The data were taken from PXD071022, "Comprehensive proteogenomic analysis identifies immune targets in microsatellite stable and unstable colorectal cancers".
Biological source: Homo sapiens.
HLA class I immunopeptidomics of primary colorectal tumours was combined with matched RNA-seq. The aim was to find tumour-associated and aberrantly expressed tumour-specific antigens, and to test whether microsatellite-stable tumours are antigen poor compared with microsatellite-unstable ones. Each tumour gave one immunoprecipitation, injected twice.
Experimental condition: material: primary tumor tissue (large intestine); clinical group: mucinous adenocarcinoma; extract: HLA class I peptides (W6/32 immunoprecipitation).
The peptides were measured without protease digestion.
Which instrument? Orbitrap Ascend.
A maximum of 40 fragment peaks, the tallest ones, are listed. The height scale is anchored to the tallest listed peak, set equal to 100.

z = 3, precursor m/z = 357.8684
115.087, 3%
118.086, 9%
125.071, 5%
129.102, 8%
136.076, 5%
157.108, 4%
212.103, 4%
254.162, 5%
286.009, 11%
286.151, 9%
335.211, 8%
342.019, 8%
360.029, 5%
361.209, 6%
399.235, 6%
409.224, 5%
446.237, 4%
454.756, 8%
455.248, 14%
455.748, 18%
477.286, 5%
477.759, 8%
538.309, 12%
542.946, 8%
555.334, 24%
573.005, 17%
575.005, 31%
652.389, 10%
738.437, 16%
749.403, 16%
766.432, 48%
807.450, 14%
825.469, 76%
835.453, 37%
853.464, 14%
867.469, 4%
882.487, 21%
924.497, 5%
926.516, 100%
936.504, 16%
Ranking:
#1 REIRPNSTV (prob. 99%)
Modifications: none | Theoretical neutral mass: 1070.5833 Da | Mass error: +0.1 ppm | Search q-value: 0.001 | From protein: Coagulation factor XIII A chain (F13A1, P00488) | Residues: 682-690 | Taxon: Homo sapiens | Precursor neutral mass: 1070.583 Da | Order not shown by the fragments: R1-E2
Peaks accounted for:
115.087, 3% = unassigned
118.086, 9% = y1
125.071, 5% = unassigned
129.102, 8% = unassigned
136.076, 5% = unassigned
157.108, 4% = unassigned
212.103, 4% = unassigned
254.162, 5% = unassigned
286.009, 11% = unassigned
286.151, 9% = b2
335.211, 8% = unassigned
342.019, 8% = unassigned
360.029, 5% = unassigned
361.209, 6% = unassigned
399.235, 6% = b3
409.224, 5% = unassigned
446.237, 4% = unassigned
454.756, 8% = unassigned
455.248, 14% = unassigned
455.748, 18% = unassigned
477.286, 5% = unassigned
477.759, 8% = b8²⁺
538.309, 12% = b4-NH3
542.946, 8% = unassigned
555.334, 24% = b4
573.005, 17% = unassigned
575.005, 31% = unassigned
652.389, 10% = b5
738.437, 16% = a6
749.403, 16% = b6-NH3
766.432, 48% = b6
807.450, 14% = unassigned
825.469, 76% = a7
835.453, 37% = b7-H2O
853.464, 14% = b7
867.469, 4% = unassigned
882.487, 21% = unassigned
924.497, 5% = unassigned
926.516, 100% = unassigned
936.504, 16% = b8-H2O